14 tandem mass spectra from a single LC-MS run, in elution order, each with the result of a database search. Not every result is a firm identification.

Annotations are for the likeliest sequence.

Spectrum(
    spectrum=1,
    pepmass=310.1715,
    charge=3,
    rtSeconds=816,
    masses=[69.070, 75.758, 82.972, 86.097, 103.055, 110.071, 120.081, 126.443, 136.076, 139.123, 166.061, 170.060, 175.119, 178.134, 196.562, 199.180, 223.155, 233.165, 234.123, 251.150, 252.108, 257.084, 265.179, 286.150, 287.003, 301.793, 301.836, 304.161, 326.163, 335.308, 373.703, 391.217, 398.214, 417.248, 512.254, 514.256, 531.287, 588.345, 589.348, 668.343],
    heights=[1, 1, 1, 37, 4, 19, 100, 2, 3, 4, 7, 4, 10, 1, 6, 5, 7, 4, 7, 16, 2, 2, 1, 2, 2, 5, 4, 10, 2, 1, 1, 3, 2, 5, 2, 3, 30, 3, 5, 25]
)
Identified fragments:
86.097 imm. L/I
110.071 imm. H
120.081 imm. F
175.119 y1
223.155 internal LH-CO
233.165 a2
251.150 internal LH
252.108 internal HN
286.150 y2-H2O
304.161 y2
326.163 y5-NH3^2
391.217 y6^2
398.214 b3
417.248 y3
512.254 b4
514.256 y4-NH3
531.287 y4
668.343 y5
Potential peptides: {"FLHNLER": "confident"}
Chemical formula: C42H65N13O11 | Matched intensity: 79% | Species: Sordaria macrospora

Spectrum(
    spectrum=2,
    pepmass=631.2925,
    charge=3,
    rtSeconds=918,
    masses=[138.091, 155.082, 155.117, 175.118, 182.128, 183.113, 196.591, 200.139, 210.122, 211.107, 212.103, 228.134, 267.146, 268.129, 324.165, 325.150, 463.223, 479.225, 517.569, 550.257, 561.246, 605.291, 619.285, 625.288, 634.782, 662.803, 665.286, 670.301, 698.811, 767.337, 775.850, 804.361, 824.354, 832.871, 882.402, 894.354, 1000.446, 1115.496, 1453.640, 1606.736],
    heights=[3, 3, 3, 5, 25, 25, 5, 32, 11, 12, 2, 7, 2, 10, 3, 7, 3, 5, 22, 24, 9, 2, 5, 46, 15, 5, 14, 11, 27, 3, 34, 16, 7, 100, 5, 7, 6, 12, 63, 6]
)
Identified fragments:
155.082 internal GP
175.118 y1
200.139 a2
210.122 b2-H2O
211.107 b2-NH3
212.103 internal GGP
228.134 b2
267.146 b3-H2O
268.129 b3-NH3
324.165 b4-H2O
325.150 b4-NH3
463.223 y5
479.225 b6-NH3
550.257 y6
561.246 y12^2
605.291 b14-H2O^2
625.288 precursor-H2O^3
634.782 y13^2
662.803 b15-H2O^2
665.286 y7
670.301 y14^2
698.811 y15^2
767.337 y17-NH3^2
775.850 y17^2
804.361 y18^2
824.354 y19-NH3^2
832.871 y19^2
882.402 y20^2
894.354 y10
1453.640 y16
Potential peptides: {"QVGGPGGAFGR(+14.02)GGDDSGGSSR": "fairly confident"}
Chemical formula: C75H118N28O30 | Matched intensity: 81% | Species: Sordaria macrospora

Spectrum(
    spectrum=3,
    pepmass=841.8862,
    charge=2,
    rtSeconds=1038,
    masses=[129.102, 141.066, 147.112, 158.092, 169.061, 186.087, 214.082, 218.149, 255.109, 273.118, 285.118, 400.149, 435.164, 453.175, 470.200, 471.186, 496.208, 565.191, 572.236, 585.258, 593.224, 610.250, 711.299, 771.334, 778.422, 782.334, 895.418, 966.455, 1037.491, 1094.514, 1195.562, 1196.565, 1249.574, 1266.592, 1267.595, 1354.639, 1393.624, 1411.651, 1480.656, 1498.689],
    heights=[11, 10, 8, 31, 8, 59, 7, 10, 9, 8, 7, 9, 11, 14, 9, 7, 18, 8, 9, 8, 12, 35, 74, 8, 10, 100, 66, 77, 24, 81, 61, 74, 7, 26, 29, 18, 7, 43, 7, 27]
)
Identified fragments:
129.102 y1-H2O
147.112 y1
158.092 a2
169.061 b2-NH3
186.087 b2
218.149 y2
255.109 b3-H2O
273.118 b3
400.149 b5-NH3
470.200 b6-H2O
471.186 b6-NH3
496.208 y4
572.236 b7-NH3
593.224 y5-NH3
610.250 y5
711.299 y6
782.334 y7
895.418 y8
966.455 y9
1037.491 y10
1094.514 y11
1195.562 y12
1196.565 y12+i
1249.574 y13-NH3
1266.592 y13
1267.595 y13+i
1393.624 y15-NH3
1480.656 y16-NH3
Potential peptides: {"NASGSATGAALATNM(+31.99)DAK": "fairly confident"}
Chemical formula: C65H111N21O29S | Matched intensity: 84% | Species: Sordaria macrospora

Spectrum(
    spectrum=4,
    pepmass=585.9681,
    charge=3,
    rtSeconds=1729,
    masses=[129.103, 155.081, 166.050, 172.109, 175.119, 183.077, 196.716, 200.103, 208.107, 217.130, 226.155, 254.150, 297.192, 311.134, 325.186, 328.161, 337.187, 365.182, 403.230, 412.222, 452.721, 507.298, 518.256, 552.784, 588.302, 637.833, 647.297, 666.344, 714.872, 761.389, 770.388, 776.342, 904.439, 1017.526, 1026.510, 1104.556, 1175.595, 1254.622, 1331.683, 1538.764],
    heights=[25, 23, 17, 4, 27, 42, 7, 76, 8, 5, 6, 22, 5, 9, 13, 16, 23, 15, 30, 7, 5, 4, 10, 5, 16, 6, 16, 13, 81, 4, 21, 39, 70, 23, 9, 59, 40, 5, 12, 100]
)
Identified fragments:
155.081 internal PG
172.109 a2
175.119 y1
183.077 b2-NH3
200.103 b2
254.150 internal PGV
311.134 b3-NH3
325.186 internal PGVA
328.161 b3
403.230 y3
412.222 internal PGVAS
452.721 y7^2
518.256 y4
552.784 y9^2
588.302 y10^2
637.833 y11^2
647.297 y5
666.344 y12^2
714.872 y13^2
770.388 y14-NH3^2
776.342 y6
904.439 y7
1017.526 y8
1104.556 y9
1175.595 y10
1331.683 y12
Potential peptides: {"AQQPGVASIKEEDLDR": "confident"}
Chemical formula: C73H122N22O28 | Matched intensity: 75% | Species: Sordaria macrospora

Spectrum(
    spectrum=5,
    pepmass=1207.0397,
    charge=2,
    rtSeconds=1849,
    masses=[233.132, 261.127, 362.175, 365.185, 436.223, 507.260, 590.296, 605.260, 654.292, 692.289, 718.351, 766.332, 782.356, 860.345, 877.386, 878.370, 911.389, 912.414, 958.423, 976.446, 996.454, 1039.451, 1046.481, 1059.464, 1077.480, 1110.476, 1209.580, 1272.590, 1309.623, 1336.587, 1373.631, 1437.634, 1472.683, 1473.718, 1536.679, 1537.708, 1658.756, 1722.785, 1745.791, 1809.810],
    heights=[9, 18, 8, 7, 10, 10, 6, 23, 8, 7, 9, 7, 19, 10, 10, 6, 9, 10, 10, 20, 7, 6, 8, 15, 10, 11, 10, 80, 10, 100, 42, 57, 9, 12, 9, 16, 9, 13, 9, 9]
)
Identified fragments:
233.132 a2
261.127 b2
362.175 b3
605.260 b5
654.292 y6
692.289 b6
782.356 y8
860.345 b8-NH3
877.386 b8
911.389 y9
958.423 b9-H2O
976.446 b9
1039.451 y10
1059.464 b10-H2O
1077.480 b10
1110.476 y11
1336.587 y13
1437.634 y14
1536.679 y15
Potential peptides: {"M(+15.99)LTNESGQVTPEAQEGAMAAM(+31.99)AK": "tentative", "M(+15.99)LTNESGQVTPEAQEGAM(+31.99)AAMAK": "tentative"}
Species: Sordaria macrospora

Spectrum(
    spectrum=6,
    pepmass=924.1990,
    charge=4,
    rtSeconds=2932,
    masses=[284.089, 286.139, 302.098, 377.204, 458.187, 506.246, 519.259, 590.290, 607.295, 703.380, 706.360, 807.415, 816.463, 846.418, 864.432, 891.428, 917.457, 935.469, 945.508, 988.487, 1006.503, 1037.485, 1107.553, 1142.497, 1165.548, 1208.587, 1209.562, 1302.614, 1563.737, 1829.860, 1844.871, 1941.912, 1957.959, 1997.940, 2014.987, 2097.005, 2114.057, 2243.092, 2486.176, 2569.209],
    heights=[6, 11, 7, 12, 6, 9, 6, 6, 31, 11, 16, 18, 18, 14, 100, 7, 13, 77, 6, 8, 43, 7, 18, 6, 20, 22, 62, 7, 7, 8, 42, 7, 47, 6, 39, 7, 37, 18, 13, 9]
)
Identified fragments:
284.089 internal EGD-H2O
286.139 internal GVE
302.098 internal EGD
377.204 y3
506.246 y4
519.259 b4
590.290 b5
607.295 y5
703.380 b6
706.360 y6
807.415 y7
816.463 b7
846.418 y8-H2O
864.432 y8
917.457 y9-H2O
935.469 y9
945.508 b8
988.487 y10-H2O
1006.503 y10
1107.553 y11
1208.587 y12
1302.614 b11
1844.871 b16
1957.959 b17
1997.940 b18-NH3
2014.987 b18
2097.005 b19-NH3
2114.057 b19
2243.092 b20
2486.176 b23
2569.209 b24-H2O
Potential peptides: {"FDKQALLENQN(+0.98)NKDNAIGVEGDATTAAGTVTETEK": "doubtful", "FDKQALLEN(+0.98)QNNKDNAIGVEGDATTAAGTVTETEK": "doubtful", "FDKQALLENQNNKDN(+0.98)AIGVEGDATTAAGTVTETEK": "doubtful", "FDKQALLENQNN(+0.98)KDNAIGVEGDATTAAGTVTETEK": "doubtful"}
Species: Sordaria macrospora

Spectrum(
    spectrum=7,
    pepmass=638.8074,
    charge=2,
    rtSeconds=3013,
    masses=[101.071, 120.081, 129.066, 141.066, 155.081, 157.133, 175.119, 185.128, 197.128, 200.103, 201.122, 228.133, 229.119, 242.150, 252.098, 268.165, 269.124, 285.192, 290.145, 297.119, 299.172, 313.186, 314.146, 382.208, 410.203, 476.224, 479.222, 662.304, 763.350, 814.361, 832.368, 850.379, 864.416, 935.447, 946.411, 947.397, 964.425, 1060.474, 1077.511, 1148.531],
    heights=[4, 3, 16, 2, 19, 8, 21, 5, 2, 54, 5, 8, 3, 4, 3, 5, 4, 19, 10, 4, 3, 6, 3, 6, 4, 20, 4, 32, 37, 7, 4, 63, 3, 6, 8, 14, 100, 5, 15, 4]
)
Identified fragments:
101.071 a2
129.066 b2
157.133 internal AL-CO
175.119 y1
185.128 internal AL
200.103 b3
228.133 internal LN
242.150 internal GAL
285.192 a4
290.145 y2
299.172 internal ALN
313.186 b4
410.203 b5-NH3
476.224 y3
662.304 y4
763.350 y5
832.368 y6-H2O
850.379 y6
946.411 y7-H2O
947.397 y7-NH3
964.425 y7
1060.474 y8-NH3
1077.511 y8
Potential peptides: {"AGALNSTWWDR": "confident"}
Chemical formula: C57H81N17O17 | Matched intensity: 85% | Species: Sordaria macrospora

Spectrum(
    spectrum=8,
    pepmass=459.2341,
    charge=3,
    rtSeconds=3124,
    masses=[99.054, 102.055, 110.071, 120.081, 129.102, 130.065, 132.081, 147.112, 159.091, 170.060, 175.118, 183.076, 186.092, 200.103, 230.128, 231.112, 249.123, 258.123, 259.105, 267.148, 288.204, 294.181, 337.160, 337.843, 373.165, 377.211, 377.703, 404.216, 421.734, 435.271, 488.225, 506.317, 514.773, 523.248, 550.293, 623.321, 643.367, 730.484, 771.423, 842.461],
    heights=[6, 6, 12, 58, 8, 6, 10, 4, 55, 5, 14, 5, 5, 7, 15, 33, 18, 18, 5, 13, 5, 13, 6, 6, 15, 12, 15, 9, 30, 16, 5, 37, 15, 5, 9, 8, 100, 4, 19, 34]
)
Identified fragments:
102.055 a1
110.071 imm. H
120.081 imm. F
159.091 imm. W
175.118 y1
200.103 internal AQ
230.128 internal AW-CO
249.123 a2
258.123 internal AW
259.105 b2-H2O
288.204 y2
337.160 internal AQH
377.703 y6-NH3^2
421.734 y7^2
435.271 y3
514.773 y8^2
550.293 y9^2
643.367 y5
771.423 y6
842.461 y7
Potential peptides: {"EFAWAQHAFIR": "confident"}
Chemical formula: C66H90N18O15 | Matched intensity: 68% | Species: Sordaria macrospora

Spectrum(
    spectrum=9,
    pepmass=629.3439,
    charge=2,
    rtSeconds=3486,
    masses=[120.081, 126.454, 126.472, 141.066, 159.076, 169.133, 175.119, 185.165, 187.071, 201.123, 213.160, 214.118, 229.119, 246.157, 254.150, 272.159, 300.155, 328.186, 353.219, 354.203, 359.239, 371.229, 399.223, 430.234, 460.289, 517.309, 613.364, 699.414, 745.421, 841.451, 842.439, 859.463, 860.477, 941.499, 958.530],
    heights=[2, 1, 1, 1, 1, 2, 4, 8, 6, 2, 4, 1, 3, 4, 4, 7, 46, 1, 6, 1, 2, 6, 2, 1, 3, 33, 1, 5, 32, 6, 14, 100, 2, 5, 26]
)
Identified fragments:
159.076 a2
175.119 y1
185.165 internal LV-CO
187.071 b2
201.123 internal DL-CO
213.160 internal LV
214.118 internal VN
229.119 internal DL
246.157 y2
272.159 a3
300.155 b3
328.186 internal DLV
359.239 y3
371.229 a4
399.223 b4
430.234 y8^2
460.289 y4
517.309 y5
613.364 y6-NH3
745.421 y7
841.451 y8-H2O
842.439 y8-NH3
859.463 y8
941.499 y9-NH3
958.530 y9
Potential peptides: {"ADLVNN(+0.98)LGTIAR": "fairly confident"}
Chemical formula: C53H92N16O19 | Matched intensity: 92% | Species: Sordaria macrospora

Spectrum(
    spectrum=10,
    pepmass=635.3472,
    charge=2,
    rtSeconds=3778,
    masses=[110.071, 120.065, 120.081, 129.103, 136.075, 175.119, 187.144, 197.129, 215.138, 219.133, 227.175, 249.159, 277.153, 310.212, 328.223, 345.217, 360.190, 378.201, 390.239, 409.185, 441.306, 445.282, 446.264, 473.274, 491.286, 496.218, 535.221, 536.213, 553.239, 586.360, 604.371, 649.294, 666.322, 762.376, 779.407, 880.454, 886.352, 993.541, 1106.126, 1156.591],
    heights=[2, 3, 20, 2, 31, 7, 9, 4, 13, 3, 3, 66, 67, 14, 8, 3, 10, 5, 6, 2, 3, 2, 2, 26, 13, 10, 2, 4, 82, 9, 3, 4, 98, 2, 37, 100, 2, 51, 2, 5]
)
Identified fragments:
136.075 imm. Y
175.119 y1
187.144 internal IT-CO
197.129 internal IT-H2O
215.138 internal IT
227.175 internal IL
249.159 a2
277.153 b2
310.212 internal ITI-H2O
328.223 internal ITI
360.190 internal YIT-H2O
378.201 internal YIT
390.239 b3
409.185 y3
441.306 internal ITIL
473.274 b4-H2O
491.286 b4
496.218 y4
536.213 y5-NH3
553.239 y5
586.360 b5-H2O
604.371 b5
649.294 y6-NH3
666.322 y6
762.376 y7-NH3
779.407 y7
880.454 y8
993.541 y9
Potential peptides: {"LYITILGSM(+31.99)AR": "fairly confident"}
Chemical formula: C56H96N14O17S | Matched intensity: 94% | Species: Sordaria macrospora

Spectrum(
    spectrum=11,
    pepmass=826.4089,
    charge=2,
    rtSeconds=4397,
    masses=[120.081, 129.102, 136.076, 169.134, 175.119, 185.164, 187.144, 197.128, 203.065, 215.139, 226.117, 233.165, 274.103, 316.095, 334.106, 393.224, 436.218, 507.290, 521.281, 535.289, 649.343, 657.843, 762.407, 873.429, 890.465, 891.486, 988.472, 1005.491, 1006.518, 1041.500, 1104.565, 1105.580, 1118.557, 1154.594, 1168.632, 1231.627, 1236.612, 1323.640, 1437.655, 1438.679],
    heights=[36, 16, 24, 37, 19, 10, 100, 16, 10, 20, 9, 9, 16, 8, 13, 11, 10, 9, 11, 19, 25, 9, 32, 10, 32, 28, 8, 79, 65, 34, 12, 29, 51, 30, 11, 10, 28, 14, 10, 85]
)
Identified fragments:
120.081 imm. F
175.119 y1
187.144 a2
197.128 b2-H2O
215.139 b2
393.224 y3
521.281 y4
649.343 y5
891.486 y7
988.472 y8-H2O
1105.580 y9
1236.612 y10
1323.640 y11
1437.655 y12
Potential peptides: {"TINSMVDQ(+0.98)LQQFAR": "fairly confident"}
Chemical formula: C70H114N20O24S | Matched intensity: 36%

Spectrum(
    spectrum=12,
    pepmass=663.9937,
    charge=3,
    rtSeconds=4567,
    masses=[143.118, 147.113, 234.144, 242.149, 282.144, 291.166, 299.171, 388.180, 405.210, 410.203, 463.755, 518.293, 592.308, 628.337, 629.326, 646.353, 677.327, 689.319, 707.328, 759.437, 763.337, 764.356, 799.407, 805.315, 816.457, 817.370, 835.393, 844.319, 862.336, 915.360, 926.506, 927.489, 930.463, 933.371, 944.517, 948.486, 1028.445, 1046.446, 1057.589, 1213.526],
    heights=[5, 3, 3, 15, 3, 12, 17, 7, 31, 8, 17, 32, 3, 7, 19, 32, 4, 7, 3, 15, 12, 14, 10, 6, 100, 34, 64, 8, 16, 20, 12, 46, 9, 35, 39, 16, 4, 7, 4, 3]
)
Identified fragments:
147.113 y1
234.144 y2
242.149 internal IQ
291.166 y3
299.171 internal IQG
388.180 y4-NH3
405.210 y4
463.755 y9-H2O^2
518.293 y5
592.308 b7-H3PO4
628.337 y6-H2O
629.326 y6-NH3
646.353 y6
759.437 y7
764.356 b9-H3PO4
805.315 b8
816.457 y8
835.393 b10-H3PO4
844.319 b9-H2O
862.336 b9
915.360 b10-H2O
926.506 y9-H2O
927.489 y9-NH3
933.371 b10
944.517 y9
948.486 b11-H3PO4
1028.445 b11-H2O
1046.446 b11
1213.526 b13-H2O
Potential peptides: {"TGPGS(+79.97)PLDGAIQGLQINGSK": "fairly confident"}
Chemical formula: C81H137N24O32P | Matched intensity: 86% | Species: Sordaria macrospora

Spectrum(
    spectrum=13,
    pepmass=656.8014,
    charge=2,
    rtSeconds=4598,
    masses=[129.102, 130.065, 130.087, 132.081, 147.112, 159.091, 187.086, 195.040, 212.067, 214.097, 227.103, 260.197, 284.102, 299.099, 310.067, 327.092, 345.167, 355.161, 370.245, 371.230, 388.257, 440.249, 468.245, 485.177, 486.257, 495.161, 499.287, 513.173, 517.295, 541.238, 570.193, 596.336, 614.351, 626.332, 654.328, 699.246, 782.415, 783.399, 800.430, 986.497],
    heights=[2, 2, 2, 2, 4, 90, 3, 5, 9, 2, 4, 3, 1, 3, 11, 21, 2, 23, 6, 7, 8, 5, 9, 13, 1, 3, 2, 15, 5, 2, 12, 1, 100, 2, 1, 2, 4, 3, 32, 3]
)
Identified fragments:
129.102 y1-H2O
130.087 y1-NH3
147.112 y1
159.091 imm. W
195.040 b2-NH3
212.067 b2
227.103 internal PE
260.197 y2
299.099 a3
310.067 b3-NH3
327.092 b3
355.161 internal PEQ
370.245 y3-H2O
371.230 y3-NH3
388.257 y3
468.245 internal PEQL
485.177 a4
495.161 b4-H2O
499.287 y4-H2O
513.173 b4
517.295 y4
541.238 internal WPEQ
596.336 y5-H2O
614.351 y5
699.246 b5
782.415 y6-H2O
783.399 y6-NH3
800.430 y6
986.497 y7
Potential peptides: {"N(-17.03)NDWWPEQLK": "doubtful", "NN(-17.03)DWWPEQLK": "doubtful"}

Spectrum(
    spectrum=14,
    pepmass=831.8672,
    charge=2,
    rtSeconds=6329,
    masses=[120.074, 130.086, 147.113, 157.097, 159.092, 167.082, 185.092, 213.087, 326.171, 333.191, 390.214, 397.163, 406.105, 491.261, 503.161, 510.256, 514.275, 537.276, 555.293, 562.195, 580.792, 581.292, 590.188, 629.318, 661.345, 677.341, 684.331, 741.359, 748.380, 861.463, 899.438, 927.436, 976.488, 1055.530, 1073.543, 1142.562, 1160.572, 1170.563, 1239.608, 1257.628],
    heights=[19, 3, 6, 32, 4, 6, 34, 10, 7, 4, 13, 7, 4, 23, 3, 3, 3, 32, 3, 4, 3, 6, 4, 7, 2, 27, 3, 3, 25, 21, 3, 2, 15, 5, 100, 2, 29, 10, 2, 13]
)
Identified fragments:
130.086 y1-NH3
147.113 y1
157.097 internal PS-CO
159.092 imm. W
167.082 internal PS-H2O
185.092 internal PS
213.087 internal PD
326.171 internal PDL
333.191 y2
390.214 y3
406.105 b3
491.261 y4
503.161 b4
510.256 internal PSPDL
537.276 y9^2
562.195 a5
580.792 y10^2
581.292 internal PSPDLA
590.188 b5
629.318 y11^2
677.341 y5
684.331 internal PDLAWT
748.380 y6
861.463 y7
976.488 y8
1055.530 y9-H2O
1073.543 y9
1142.562 y10-H2O
1160.572 y10
1239.608 y11-H2O
1257.628 y11
Potential peptides: {"C(+39.99)DFPSPDLAWTGWK": "leaning"}

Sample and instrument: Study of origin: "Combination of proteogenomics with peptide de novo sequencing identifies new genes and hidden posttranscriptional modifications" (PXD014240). Species sampled: Sordaria macrospora. For digestion, trypsin was used.